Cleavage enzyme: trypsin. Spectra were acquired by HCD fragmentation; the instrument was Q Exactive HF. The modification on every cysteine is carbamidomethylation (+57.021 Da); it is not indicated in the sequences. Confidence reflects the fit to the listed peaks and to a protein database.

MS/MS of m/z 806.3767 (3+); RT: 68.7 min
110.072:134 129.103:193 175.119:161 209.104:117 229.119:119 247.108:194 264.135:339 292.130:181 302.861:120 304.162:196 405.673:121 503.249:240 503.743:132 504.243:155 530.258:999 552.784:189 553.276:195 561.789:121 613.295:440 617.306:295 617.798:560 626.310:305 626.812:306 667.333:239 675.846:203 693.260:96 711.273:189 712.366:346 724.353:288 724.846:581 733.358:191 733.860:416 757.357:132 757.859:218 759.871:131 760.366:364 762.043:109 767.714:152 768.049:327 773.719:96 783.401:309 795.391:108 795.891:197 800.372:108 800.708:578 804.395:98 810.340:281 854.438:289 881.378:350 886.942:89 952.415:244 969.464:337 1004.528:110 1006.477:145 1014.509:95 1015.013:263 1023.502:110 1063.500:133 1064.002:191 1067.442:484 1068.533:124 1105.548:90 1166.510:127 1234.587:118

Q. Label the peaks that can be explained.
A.
ion	m/z
imm(H)	110.072
y1	175.119
int VE	229.119
a2	264.135
b2	292.130
y2	304.162
y6(2+)	405.673
b9-18(2+)	503.249
b9-17(2+)	503.743
b9-17(2+)+i	504.243
y4	530.258
b10-18(2+)	552.784
b10-17(2+)	553.276
b10(2+)	561.789
y5-98	613.295
b11-18(2+)	617.306
b11-17(2+)	617.798
b11(2+)	626.310
b11(2+)+i	626.812
b12-17(2+)	667.333
b12(2+)	675.846
y5-18	693.260
y5	711.273
y6-98	712.366
b13-18(2+)	724.353
b13-17(2+)	724.846
b13(2+)	733.358
b14-18(2+)	759.871
b14-17(2+)	760.366
p-98(3+)	773.719
y7-98	783.401
b15-18(2+)	795.391
b15-18(2+)+i	795.891
p-18(3+)	800.372
p-17(3+)	800.708
b15(2+)	804.395
y6	810.340
y8-98	854.438
y7	881.378
y8	952.415
y17(2+)	969.464
b9-17	1006.477
y19-98(2+)	1014.509
b9	1023.502
y19(2+)	1063.500
y19(2+)+i	1064.002
y9	1067.442
y10-98	1068.533
b10-17	1105.548
y10	1166.510
b11-17	1234.587

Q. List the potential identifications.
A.
- QYTSIHHGVVEVDAAVT[Phospho]PEER - 99%

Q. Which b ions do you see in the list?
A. b2, b9, b10, b11, b12, b13 and b15.